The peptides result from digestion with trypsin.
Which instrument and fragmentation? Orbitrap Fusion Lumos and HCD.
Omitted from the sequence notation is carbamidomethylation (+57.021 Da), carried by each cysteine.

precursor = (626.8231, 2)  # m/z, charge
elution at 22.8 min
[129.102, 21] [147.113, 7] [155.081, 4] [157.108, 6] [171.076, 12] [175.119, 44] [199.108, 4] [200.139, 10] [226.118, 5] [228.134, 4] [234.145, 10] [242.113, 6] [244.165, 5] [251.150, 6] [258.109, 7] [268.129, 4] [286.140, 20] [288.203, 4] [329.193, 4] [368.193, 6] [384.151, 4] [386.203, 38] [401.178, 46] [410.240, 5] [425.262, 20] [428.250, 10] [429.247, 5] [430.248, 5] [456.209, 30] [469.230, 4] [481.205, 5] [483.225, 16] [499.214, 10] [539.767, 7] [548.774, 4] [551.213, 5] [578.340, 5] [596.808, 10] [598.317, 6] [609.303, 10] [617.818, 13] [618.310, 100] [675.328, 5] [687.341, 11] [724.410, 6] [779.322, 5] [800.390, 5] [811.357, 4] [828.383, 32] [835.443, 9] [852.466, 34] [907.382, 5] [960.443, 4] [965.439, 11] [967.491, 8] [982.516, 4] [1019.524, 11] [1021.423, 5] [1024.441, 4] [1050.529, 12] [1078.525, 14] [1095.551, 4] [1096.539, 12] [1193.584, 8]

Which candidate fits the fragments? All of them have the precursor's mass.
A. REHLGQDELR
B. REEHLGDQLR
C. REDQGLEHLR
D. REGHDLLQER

C, namely REDQGLEHLR.

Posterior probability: 99%
Assignments: 618.310 is p-NH3++, 401.178 is b3+, 175.119 is y1+, 852.466 is y7+, 828.383 is b7+, 425.262 is y3+, 483.225 is b8++, 1078.525 is b9+, 617.818 is p-H2O++, 1050.529 is a9+, 1096.539 is y9+, 965.439 is b8+, 835.443 is y7-NH3+, 967.491 is y8+, 539.767 is b9++, 157.108 is y1-H2O+, 724.410 is y6+, 251.150 is internal-HL, 800.390 is a7+, 548.774 is y9++, 288.203 is y2+, 811.357 is b7-NH3+, 384.151 is b3-NH3+